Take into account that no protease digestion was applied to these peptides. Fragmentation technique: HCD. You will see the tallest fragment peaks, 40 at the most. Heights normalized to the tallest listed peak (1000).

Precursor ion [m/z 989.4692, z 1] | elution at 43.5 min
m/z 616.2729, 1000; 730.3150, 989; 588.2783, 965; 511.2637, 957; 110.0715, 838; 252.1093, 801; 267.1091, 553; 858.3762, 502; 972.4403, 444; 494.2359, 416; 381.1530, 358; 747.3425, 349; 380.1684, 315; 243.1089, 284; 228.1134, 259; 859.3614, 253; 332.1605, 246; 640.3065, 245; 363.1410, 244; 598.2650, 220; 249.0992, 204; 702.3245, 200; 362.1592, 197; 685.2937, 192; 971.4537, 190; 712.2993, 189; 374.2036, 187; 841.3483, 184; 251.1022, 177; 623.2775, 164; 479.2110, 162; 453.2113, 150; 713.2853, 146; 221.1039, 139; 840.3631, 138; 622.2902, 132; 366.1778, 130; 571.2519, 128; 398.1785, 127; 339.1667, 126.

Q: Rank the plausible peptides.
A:
1) YSVEHNQL (firm, 99%)

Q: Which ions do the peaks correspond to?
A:
immonium H: 110.0715
int NQ: 243.1089
int EH-H2O: 249.0992
b2: 251.1022
int HN: 252.1093
int EH: 267.1091
int EHN-H2O: 363.1410
int VEH: 366.1778
y3: 374.2036
int HNQ: 380.1684
int EHN: 381.1530
int SVEH: 453.2113
b4: 479.2110
y4-NH3: 494.2359
y4: 511.2637
a5: 588.2783
b5-H2O: 598.2650
b5: 616.2729
y5-H2O: 622.2902
y5-NH3: 623.2775
y5: 640.3065
a6: 702.3245
b6-H2O: 712.2993
b6-NH3: 713.2853
b6: 730.3150
b7-H2O: 840.3631
b7-NH3: 841.3483
b7: 858.3762
parent-H2O: 971.4537
parent-NH3: 972.4403

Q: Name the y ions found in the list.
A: y3, y4 and y5.

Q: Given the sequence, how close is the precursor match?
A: The calculated m/z equals 989.4687; accordingly, the error equals +0.5 ppm.

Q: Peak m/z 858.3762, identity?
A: It is b7 at m/z 858.3762: the first 7 residues (YSVEHNQ), charge 1+.

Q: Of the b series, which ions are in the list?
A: b2, b4, b5, b6 and b7.